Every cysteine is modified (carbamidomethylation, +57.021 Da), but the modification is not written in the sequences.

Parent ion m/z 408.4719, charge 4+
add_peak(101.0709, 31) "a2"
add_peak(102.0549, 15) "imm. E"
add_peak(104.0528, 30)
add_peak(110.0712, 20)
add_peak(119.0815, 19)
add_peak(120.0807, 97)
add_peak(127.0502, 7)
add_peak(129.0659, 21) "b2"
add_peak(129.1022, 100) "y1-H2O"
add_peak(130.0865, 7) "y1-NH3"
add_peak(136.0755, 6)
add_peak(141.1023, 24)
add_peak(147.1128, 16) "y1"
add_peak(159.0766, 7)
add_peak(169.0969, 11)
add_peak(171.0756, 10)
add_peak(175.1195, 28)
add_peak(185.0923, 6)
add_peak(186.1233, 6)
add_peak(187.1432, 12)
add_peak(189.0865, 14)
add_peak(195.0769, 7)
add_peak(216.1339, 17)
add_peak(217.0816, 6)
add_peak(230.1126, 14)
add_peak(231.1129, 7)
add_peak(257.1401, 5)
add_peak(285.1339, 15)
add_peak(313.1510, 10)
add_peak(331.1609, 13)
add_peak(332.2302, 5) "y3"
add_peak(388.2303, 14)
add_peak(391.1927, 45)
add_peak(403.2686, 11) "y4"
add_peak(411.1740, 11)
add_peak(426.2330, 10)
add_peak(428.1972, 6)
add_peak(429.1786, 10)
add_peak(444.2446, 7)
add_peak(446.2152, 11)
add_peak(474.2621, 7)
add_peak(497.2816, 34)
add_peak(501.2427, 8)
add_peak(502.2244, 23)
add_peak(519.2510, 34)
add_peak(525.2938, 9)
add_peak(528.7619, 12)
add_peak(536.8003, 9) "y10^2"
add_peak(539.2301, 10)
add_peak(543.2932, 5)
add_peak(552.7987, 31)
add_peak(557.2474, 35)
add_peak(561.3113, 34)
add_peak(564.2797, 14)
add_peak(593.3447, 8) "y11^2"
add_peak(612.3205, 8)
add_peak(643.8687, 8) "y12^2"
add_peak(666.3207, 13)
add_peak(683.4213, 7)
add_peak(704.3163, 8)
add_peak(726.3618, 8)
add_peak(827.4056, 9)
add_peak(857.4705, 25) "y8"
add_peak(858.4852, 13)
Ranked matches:
- AGDTTISKPEDIAGKK - 90%
Modifications: none
Calculated mass: 1629.8574 Da
Precursor error: +0.7 ppm
Share of listed intensity explained: 24%
Cleavages seen: 8 of 15
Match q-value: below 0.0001
Residues the ladder does not order: A1-G2, D3-T4, S7-K8, P9-I12, G14-K15
Probably mixed in: HFGSQFQSER [z=3] - 175.1195 (y1), 285.1339 (b2), 391.1927 (y3), 519.2510 (y4), 557.2474 (b5), 666.3207 (y5), 704.3163 (b6)

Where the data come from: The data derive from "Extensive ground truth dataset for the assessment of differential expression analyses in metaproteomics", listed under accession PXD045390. Digestion: trypsin. Acquisition details: instrument Orbitrap Exploris 480, fragmentation HCD.